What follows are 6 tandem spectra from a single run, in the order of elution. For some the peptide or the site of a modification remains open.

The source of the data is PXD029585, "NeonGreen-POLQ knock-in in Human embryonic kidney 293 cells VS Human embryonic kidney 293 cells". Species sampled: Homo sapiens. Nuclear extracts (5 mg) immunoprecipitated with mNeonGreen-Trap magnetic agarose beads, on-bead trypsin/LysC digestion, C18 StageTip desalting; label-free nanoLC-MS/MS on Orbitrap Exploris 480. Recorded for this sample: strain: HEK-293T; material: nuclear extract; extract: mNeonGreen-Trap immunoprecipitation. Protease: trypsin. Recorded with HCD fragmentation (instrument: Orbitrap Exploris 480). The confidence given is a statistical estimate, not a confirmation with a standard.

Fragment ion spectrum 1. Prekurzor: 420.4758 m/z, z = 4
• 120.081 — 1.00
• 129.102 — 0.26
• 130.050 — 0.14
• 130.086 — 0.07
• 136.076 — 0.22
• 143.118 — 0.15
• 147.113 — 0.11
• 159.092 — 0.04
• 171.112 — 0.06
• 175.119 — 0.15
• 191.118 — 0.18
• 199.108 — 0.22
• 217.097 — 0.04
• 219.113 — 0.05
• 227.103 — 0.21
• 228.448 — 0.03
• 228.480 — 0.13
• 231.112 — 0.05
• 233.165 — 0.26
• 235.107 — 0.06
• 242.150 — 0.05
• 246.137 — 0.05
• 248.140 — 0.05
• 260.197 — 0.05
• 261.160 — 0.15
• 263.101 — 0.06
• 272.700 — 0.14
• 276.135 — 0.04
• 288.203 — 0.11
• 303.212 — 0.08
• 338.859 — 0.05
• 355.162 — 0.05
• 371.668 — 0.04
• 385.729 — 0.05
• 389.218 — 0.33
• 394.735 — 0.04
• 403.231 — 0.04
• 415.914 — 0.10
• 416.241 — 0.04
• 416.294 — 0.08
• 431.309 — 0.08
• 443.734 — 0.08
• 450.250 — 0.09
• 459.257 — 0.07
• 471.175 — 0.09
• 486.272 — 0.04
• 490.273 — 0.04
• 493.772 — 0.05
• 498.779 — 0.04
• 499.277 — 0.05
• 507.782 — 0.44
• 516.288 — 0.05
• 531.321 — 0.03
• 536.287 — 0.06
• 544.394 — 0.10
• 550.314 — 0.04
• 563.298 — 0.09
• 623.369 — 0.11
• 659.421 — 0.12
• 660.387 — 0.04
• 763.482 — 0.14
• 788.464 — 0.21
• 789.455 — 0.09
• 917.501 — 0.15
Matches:
  FIQFEPEEDIKRK [almost certain, 99%]
Peak assignments: 120.08 (immonium F), 129.10 (y(1)-H2O), 130.09 (y(1)-NH3), 147.11 (y(1)), 199.11 (int(EP-CO)), 227.10 (int(EP)), 233.17 (a(2)), 242.15 (int(IQ)), 248.14 (int(QF-CO)), 261.16 (b(2)), 272.70 (y(4)²⁺), 276.14 (int(QF)), 303.21 (y(2)), 338.86 (y(8)³⁺), 385.73 (y(6)-H2O²⁺), 389.22 (b(3)), 394.74 (y(6)²⁺), 431.31 (y(3)), 450.25 (y(7)-H2O²⁺), 459.26 (y(7)²⁺), 471.18 (int(PEED)), 498.78 (y(8)-H2O²⁺), 499.28 (y(8)-H2O²⁺ M+1), 507.78 (y(8)²⁺), 536.29 (b(4)), 544.39 (y(4)), 563.30 (y(9)-H2O²⁺), 659.42 (y(5)), 788.46 (y(6)), 917.50 (y(7))

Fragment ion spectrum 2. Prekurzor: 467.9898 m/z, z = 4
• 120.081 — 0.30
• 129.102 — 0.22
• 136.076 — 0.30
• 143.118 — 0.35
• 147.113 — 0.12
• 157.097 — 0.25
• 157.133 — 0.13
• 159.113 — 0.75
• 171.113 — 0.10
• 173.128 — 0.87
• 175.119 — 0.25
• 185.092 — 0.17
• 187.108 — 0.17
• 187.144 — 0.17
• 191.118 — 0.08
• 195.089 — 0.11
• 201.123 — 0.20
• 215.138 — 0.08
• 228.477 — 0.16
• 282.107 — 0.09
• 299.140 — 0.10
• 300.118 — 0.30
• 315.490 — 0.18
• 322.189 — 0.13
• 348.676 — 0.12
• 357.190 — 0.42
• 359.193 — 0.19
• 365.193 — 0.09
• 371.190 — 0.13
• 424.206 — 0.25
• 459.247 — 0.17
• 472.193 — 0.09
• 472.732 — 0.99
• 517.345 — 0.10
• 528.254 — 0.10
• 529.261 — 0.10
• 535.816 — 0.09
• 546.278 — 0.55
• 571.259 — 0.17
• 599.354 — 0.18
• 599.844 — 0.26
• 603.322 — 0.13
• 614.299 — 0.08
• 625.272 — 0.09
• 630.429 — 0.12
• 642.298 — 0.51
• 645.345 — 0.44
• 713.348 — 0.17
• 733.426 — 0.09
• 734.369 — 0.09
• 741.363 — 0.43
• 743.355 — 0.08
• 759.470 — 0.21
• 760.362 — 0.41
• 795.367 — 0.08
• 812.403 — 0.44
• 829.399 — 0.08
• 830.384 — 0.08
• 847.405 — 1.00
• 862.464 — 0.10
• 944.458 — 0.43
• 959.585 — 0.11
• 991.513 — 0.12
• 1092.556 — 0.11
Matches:
  AVGHYNVAIPSDVSHFR [almost certain, 99%]
Peak assignments: 120.08 (immonium F), 129.10 (int(VG-CO)), 136.08 (immonium Y), 143.12 (a(2)), 157.10 (int(VG)), 159.11 (int(VS-CO)), 171.11 (b(2)), 175.12 (y(1)), 185.09 (int(PS)), 187.11 (int(VS)), 195.09 (int(GH)), 282.11 (int(PSD-H2O)), 300.12 (int(PSD)), 315.49 (y(8)³⁺), 322.19 (y(2)), 365.19 (b(4)), 371.19 (b(7)²⁺), 424.21 (y(7)²⁺), 459.25 (y(3)), 472.19 (int(GHYN)), 472.73 (y(8)²⁺), 528.25 (b(5)), 546.28 (y(4)), 625.27 (b(6)-NH3), 642.30 (b(6)), 645.35 (y(5)), 741.36 (b(7)), 812.40 (b(8)), 829.40 (y(7)-H2O), 830.38 (y(7)-NH3), 847.41 (y(7)), 944.46 (y(8)), 1092.56 (b(11)-NH3)

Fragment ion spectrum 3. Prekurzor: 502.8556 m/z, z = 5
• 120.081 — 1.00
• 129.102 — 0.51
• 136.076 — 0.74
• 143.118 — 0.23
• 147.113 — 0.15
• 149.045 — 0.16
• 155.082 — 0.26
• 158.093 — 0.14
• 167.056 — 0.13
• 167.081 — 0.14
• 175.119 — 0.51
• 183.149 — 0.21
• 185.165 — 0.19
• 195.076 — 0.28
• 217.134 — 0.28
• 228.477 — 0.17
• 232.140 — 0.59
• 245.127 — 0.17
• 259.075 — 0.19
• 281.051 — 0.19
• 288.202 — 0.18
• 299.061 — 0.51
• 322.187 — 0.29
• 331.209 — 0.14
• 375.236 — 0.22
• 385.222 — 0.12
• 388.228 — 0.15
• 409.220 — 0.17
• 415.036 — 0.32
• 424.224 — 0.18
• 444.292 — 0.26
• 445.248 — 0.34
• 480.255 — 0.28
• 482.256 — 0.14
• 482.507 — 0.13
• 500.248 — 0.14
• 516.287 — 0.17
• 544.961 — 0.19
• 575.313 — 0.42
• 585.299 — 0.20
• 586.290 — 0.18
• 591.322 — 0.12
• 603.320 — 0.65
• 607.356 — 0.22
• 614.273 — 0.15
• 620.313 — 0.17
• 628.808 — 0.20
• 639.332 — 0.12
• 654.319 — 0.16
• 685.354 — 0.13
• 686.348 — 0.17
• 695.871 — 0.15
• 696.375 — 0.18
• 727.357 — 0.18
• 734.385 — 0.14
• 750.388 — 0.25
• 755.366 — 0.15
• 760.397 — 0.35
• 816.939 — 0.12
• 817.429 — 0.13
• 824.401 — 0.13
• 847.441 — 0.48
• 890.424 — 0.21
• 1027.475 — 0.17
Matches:
  QAFFHLYHPLGSQHPFSAGGVGR [almost certain, 99%]
Peak assignments: 120.08 (immonium F), 136.08 (immonium Y), 158.09 (y(1)-NH3), 175.12 (y(1)), 217.13 (int(PF-CO)), 232.14 (y(2)), 245.13 (int(PF)), 331.21 (y(3)), 388.23 (y(4)), 424.22 (y(9)²⁺), 445.25 (y(5)), 516.29 (y(6)), 586.29 (y(7)-NH3), 603.32 (y(7)), 614.27 (b(5)-NH3), 620.31 (int(PLGSQH)), 628.81 (y(13)²⁺), 685.35 (y(14)²⁺), 727.36 (b(20)³⁺), 750.39 (y(8)), 755.37 (b(13)-NH3²⁺), 847.44 (y(9)), 890.42 (b(7)-NH3), 1027.48 (b(8)-NH3)

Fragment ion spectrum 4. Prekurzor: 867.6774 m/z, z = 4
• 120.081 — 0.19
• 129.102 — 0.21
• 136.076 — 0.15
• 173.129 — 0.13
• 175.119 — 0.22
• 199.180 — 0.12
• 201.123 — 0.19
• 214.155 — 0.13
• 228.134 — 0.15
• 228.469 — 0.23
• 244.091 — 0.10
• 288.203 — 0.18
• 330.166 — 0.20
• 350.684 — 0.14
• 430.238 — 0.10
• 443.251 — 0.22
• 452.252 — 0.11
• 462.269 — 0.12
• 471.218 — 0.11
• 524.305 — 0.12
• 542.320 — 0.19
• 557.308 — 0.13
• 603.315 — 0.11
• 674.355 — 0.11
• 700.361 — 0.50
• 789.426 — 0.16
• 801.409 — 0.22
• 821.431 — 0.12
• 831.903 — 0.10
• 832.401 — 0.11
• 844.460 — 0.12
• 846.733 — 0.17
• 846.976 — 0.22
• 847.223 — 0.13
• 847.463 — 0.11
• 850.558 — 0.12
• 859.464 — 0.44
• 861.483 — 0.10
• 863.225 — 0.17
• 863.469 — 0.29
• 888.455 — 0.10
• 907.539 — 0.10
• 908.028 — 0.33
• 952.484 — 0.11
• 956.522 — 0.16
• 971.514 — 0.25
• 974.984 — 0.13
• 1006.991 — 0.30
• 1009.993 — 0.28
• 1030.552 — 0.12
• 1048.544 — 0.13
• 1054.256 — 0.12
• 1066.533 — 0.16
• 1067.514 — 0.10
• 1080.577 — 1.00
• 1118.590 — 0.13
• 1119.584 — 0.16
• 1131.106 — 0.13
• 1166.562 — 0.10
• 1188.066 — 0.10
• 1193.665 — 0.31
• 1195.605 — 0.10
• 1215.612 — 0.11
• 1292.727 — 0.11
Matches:
  GAMPPAPVPAGTPAPPGPATM(ox)MPDGTLGLTPPTTER [less likely, 30%]
  GAMPPAPVPAGTPAPPGPATMM(ox)PDGTLGLTPPTTER [less likely, 30%]
  another sequence or form [about even, 40%]
Peak assignments, taking the likeliest candidate: 175.12 (y(1)), 350.68 (y(6)²⁺), 603.32 (y(5)), 700.36 (y(6)), 801.41 (y(7)), 971.51 (y(9)), 1215.61 (b(14))

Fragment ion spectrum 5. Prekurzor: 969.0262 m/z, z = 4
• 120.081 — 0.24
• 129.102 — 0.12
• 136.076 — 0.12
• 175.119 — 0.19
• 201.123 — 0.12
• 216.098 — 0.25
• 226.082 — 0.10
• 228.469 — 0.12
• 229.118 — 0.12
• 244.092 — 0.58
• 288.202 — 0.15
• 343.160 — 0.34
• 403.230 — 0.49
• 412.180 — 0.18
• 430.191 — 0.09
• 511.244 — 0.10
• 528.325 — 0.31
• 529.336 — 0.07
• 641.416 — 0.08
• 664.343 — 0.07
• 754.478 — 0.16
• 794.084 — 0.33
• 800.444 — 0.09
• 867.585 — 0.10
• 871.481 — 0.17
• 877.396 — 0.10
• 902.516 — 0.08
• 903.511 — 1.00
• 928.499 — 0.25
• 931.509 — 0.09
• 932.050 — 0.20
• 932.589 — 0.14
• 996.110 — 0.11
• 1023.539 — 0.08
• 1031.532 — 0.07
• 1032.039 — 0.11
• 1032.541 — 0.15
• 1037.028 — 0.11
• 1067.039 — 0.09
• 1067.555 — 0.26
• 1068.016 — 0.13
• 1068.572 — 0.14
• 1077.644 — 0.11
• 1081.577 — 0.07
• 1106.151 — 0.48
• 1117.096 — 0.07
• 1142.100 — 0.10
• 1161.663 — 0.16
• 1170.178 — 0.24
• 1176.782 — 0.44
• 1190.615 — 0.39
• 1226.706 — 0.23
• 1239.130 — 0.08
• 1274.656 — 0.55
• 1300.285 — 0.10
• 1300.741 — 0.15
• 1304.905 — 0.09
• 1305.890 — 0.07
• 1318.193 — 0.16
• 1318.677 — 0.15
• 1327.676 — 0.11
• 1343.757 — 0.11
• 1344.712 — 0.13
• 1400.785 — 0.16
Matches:
  NEVSVTDSQLNSFLQGYQTQETVKPVILLIPQKR [highly likely, 90%]
Peak assignments: 120.08 (immonium F), 136.08 (immonium Y), 175.12 (y(1)), 201.12 (int(VT)), 216.10 (a(2)), 226.08 (b(2)-H2O), 229.12 (int(EV)), 244.09 (b(2)), 343.16 (b(3)), 412.18 (b(4)-H2O), 430.19 (b(4)), 511.24 (b(5)-H2O), 528.33 (y(4)), 641.42 (y(5)), 754.48 (y(6)), 867.59 (y(7)), 996.11 (y(17)²⁺), 1077.64 (y(18)²⁺), 1106.15 (y(19)²⁺), 1161.66 (y(20)-NH3²⁺), 1170.18 (y(20)²⁺), 1176.78 (y(10)), 1226.71 (y(21)²⁺), 1343.76 (y(23)²⁺), 1400.79 (y(24)²⁺)

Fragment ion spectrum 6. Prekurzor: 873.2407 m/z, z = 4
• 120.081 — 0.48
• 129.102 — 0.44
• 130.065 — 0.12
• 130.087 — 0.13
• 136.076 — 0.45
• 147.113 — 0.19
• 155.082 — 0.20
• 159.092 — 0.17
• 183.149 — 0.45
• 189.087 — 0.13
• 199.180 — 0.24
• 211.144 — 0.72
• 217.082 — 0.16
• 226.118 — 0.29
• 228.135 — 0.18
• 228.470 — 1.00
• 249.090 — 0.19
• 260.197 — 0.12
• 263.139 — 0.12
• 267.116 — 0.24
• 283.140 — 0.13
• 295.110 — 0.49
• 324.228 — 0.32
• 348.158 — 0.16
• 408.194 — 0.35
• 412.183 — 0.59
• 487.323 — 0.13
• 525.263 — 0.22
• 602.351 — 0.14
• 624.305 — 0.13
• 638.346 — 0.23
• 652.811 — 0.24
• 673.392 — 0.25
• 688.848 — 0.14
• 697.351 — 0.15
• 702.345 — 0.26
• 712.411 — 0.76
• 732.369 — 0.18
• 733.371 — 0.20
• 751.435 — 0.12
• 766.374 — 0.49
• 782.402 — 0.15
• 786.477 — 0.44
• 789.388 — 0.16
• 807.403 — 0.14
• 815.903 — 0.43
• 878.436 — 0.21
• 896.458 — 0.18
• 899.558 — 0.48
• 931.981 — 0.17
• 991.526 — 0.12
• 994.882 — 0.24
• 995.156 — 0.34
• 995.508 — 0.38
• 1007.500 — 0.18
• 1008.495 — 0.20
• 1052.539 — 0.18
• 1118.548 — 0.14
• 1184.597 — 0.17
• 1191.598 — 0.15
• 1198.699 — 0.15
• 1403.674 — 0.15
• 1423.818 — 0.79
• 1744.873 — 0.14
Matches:
  TM(ox)VSQQEKGIEGVQVIPLIPGAGEIIIADNIIK [almost certain, 99%]
Peak assignments: 129.10 (y(1)-H2O), 130.09 (y(1)-NH3), 147.11 (y(1)), 226.12 (int(PGA)), 249.09 (b(2)), 260.20 (y(2)), 283.14 (int(PGAG)), 324.23 (int(IPL)), 348.16 (b(3)), 412.18 (int(PGAGE)), 487.32 (y(4)), 525.26 (int(PGAGEI)), 602.35 (y(5)), 624.31 (b(11)²⁺), 652.81 (b(12)²⁺), 673.39 (y(6)), 702.35 (b(13)²⁺), 712.41 (y(14)²⁺), 766.37 (b(14)²⁺), 786.48 (y(7)), 807.40 (b(15)-NH3²⁺), 815.90 (b(15)²⁺), 899.56 (y(8)), 1118.55 (b(10)), 1198.70 (y(11)), 1403.67 (b(13)), 1423.82 (y(14))